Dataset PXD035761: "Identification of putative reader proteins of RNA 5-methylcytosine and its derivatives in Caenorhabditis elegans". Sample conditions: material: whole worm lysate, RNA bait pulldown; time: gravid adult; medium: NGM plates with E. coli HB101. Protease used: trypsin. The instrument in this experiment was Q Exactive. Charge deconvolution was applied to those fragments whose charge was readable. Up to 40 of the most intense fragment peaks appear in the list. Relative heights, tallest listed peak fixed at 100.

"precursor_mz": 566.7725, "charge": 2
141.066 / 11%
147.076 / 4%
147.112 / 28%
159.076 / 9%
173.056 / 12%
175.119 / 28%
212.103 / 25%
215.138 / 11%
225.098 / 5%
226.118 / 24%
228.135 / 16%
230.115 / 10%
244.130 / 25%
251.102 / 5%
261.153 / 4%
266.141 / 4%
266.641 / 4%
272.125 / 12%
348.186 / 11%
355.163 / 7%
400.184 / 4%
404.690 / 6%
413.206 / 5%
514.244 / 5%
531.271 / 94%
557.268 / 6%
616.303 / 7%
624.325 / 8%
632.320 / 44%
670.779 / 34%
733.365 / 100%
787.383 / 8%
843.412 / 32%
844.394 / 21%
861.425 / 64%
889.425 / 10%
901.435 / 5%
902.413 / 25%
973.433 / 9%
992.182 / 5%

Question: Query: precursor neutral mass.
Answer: Applying (m/z − 1.00728) × 2 yields 1131.530 Da.

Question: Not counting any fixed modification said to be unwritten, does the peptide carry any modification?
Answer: Yes, this peptide carries deamidation on N1 and carbamidomethylation on C8.

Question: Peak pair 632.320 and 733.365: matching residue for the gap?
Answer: The separation is 101.045, consistent with threonine (T) at residue mass 101.048.

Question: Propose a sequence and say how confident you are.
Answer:
* N[Deamidated]GVQTTPC[Carbamidomethyl]VR (prob. 0.98)

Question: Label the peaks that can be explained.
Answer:
175.119 y1
531.271 y4
632.320 y5
733.365 y6
861.425 y7
173.056 b2
272.125 b3
400.184 b4
514.244 y4-NH3
843.412 y7-H2O
844.394 y7-NH3
244.130 a3
212.103 int(QT-H2O)
228.135 int(VQ)
230.115 int(QT)

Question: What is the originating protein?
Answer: L-serine deaminase (srdh-1, Q21080), residues 113 to 122.